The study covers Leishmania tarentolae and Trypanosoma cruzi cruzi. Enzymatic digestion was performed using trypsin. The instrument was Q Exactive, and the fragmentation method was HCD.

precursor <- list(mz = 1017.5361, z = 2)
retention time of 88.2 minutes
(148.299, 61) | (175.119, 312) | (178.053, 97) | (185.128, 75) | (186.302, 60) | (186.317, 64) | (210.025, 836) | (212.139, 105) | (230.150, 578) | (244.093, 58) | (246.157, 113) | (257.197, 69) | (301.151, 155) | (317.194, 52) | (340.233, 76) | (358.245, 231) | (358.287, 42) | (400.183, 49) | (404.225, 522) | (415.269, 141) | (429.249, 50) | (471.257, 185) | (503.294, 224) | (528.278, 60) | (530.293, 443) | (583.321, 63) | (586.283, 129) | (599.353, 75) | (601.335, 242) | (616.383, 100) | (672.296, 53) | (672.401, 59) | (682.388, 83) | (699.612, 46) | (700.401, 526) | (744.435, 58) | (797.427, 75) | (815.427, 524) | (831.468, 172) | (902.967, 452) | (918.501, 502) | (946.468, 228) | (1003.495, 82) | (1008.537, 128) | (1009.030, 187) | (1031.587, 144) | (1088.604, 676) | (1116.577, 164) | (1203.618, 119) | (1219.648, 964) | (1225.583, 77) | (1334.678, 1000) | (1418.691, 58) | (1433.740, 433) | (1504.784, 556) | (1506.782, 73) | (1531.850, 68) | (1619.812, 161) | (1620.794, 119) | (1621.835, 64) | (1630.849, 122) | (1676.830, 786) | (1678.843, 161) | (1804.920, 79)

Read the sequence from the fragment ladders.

Precursor m/z 1017.5361 at 2+ works out to 2033.058 Da neutral mass.

y ions: C-terminus first, starting mass water plus a proton (19.018):
y1 175.119: +156.101 = R
y2 246.157: +71.038 = A
y3 317.194: +71.037 = A
y4 404.225: +87.031 = S
y5 503.294: +99.069 = V
y6 616.383: +113.089 = L/I
y7 744.435: +128.052 = Q
y8 831.468: +87.033 = S
y9 918.501: +87.033 = S
y10 1031.587: +113.086 = L/I
y11 1088.604: +57.017 = G
y12 1219.648: +131.044 = M
y13 1334.678: +115.030 = D
y14 1433.740: +99.062 = V
y15 1504.784: +71.044 = A
y16 1619.812: +115.028 = D
y17 1676.830: +57.018 = G
y18 1804.920: +128.090 = K
From the end of the y ladder to the whole peptide (MH+): 229.14 = a gap (could be K + T, in either order)

b ions in order from the N-terminus, measured from a proton (1.007):
b2 230.150: +229.143 = a gap (could be K + T, in either order)
b3 358.245: +128.095 = K
b4 415.269: +57.024 = G
b5 530.293: +115.024 = D
b6 601.335: +71.042 = A
b7 700.401: +99.066 = V
b8 815.427: +115.026 = D
b9 946.468: +131.041 = M
b10 1003.495: +57.027 = G
b11 1116.577: +113.082 = L/I
b12 1203.618: +87.041 = S
b14 1418.691: +215.073 = a gap (could be N + T, or Q + S, in either order)
b16 1630.849: +212.158 = a gap (could be L/I + V, in either order)

The steps fix {229.143}KGDAVDMGLSSQLVSAAR, where a mass stands for residues that they leave open. L = Leu or Ile.

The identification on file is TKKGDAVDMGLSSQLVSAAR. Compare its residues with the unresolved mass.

The gap of 229.143 is TK, calculated 229.143.
Peptide mass: 2033.058 Da (calculated).

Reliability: very strong
Assignments:
175.119: y(1)
246.157: y(2)
317.194: y(3)
404.225: y(4)
503.294: y(5)
616.383: y(6)
744.435: y(7)
831.468: y(8)
918.501: y(9)
1031.587: y(10)
1088.604: y(11)
1219.648: y(12)
1334.678: y(13)
1433.740: y(14)
1504.784: y(15)
1619.812: y(16)
1676.830: y(17)
1804.920: y(18)
902.967: y(18)^2
230.150: b(2)
358.245: b(3)
415.269: b(4)
530.293: b(5)
601.335: b(6)
700.401: b(7)
815.427: b(8)
946.468: b(9)
1003.495: b(10)
1116.577: b(11)
1203.618: b(12)
1418.691: b(14)
1630.849: b(16)
599.353: y(6)-NH3
212.139: b(2)-H2O
340.233: b(3)-H2O
583.321: b(6)-H2O
682.388: b(7)-H2O
797.427: b(8)-H2O
672.401: a(7)
1008.537: prec-H2O^2
1009.030: prec-NH3^2
244.093: internal-GDA
257.197: internal-KK
301.151: internal-KGD
429.249: internal-KKGD